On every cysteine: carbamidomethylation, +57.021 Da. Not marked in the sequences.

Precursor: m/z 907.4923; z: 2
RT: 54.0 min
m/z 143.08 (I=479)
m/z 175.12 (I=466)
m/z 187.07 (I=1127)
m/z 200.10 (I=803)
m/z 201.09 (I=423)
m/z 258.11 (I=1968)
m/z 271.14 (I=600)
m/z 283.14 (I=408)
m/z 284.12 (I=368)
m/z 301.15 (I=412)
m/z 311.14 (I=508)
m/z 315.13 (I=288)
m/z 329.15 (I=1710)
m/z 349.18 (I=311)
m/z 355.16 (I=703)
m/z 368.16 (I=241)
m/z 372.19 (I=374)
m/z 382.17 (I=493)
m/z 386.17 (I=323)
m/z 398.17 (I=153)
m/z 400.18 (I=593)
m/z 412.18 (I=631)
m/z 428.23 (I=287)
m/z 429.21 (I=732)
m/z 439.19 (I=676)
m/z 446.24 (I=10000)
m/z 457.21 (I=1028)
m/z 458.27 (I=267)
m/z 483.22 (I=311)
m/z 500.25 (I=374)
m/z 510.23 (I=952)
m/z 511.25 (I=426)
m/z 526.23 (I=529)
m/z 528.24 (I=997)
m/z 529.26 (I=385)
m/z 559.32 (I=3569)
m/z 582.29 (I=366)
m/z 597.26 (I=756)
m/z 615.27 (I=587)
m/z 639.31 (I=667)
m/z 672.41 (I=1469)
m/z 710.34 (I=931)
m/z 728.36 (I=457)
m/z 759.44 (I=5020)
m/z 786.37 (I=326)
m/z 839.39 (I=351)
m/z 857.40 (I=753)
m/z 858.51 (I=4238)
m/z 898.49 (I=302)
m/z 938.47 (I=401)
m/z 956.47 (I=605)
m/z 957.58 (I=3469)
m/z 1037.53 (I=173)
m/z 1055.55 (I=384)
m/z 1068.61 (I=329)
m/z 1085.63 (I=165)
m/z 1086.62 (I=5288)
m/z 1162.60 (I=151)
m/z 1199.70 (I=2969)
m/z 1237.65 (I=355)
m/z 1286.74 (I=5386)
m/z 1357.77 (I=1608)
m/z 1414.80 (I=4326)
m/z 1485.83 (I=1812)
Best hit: AAGEAGASLQ[Deamidated]VVSLLPSSR (confidence 99%)
PTMs: deamidation on Q10
Calculated mass: 1812.9581 Da
Intensity explained: 91%
Bond coverage: 16 of 18
Taxon: Homo sapiens
Peak labels:
m/z 143.08 (I=479) "b2"
m/z 175.12 (I=466) "y1"
m/z 187.07 (I=1127) "internal-GE"
m/z 200.10 (I=803) "b3"
m/z 201.09 (I=423) "internal-EA"
m/z 258.11 (I=1968) "internal-AGE"
m/z 271.14 (I=600) "none"
m/z 283.14 (I=408) "none"
m/z 284.12 (I=368) "none"
m/z 301.15 (I=412) "a4"
m/z 311.14 (I=508) "b4-H2O"
m/z 315.13 (I=288) "internal-GEAG"
m/z 329.15 (I=1710) "b4"
m/z 349.18 (I=311) "y3"
m/z 355.16 (I=703) "none"
m/z 368.16 (I=241) "none"
m/z 372.19 (I=374) "a5"
m/z 382.17 (I=493) "b5-H2O"
m/z 386.17 (I=323) "none"
m/z 398.17 (I=153) "none"
m/z 400.18 (I=593) "b5"
m/z 412.18 (I=631) "none"
m/z 428.23 (I=287) "y4-H2O"
m/z 429.21 (I=732) "y4-NH3"
m/z 439.19 (I=676) "b6-H2O"
m/z 446.24 (I=10000) "y4"
m/z 457.21 (I=1028) "b6"
m/z 458.27 (I=267) "none"
m/z 483.22 (I=311) "none"
m/z 500.25 (I=374) "a7"
m/z 510.23 (I=952) "b7-H2O"
m/z 511.25 (I=426) "none"
m/z 526.23 (I=529) "none"
m/z 528.24 (I=997) "b7"
m/z 529.26 (I=385) "none"
m/z 559.32 (I=3569) "y5"
m/z 582.29 (I=366) "none"
m/z 597.26 (I=756) "b8-H2O"
m/z 615.27 (I=587) "b8"
m/z 639.31 (I=667) "none"
m/z 672.41 (I=1469) "y6"
m/z 710.34 (I=931) "b9-H2O"
m/z 728.36 (I=457) "b9"
m/z 759.44 (I=5020) "y7"
m/z 786.37 (I=326) "none"
m/z 839.39 (I=351) "b10-H2O"
m/z 857.40 (I=753) "b10"
m/z 858.51 (I=4238) "y8"
m/z 898.49 (I=302) "precursor-H2O++"
m/z 938.47 (I=401) "b11-H2O"
m/z 956.47 (I=605) "b11"
m/z 957.58 (I=3469) "y9"
m/z 1037.53 (I=173) "b12-H2O"
m/z 1055.55 (I=384) "b12"
m/z 1068.61 (I=329) "y10-H2O"
m/z 1085.63 (I=165) "none"
m/z 1086.62 (I=5288) "y10"
m/z 1162.60 (I=151) "none"
m/z 1199.70 (I=2969) "y11"
m/z 1237.65 (I=355) "b14-H2O"
m/z 1286.74 (I=5386) "y12"
m/z 1357.77 (I=1608) "y13"
m/z 1414.80 (I=4326) "y14"
m/z 1485.83 (I=1812) "y15"

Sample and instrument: The sample under study is from Homo sapiens. The peptides come from proteins digested with trypsin. Method used for fragmentation: HCD.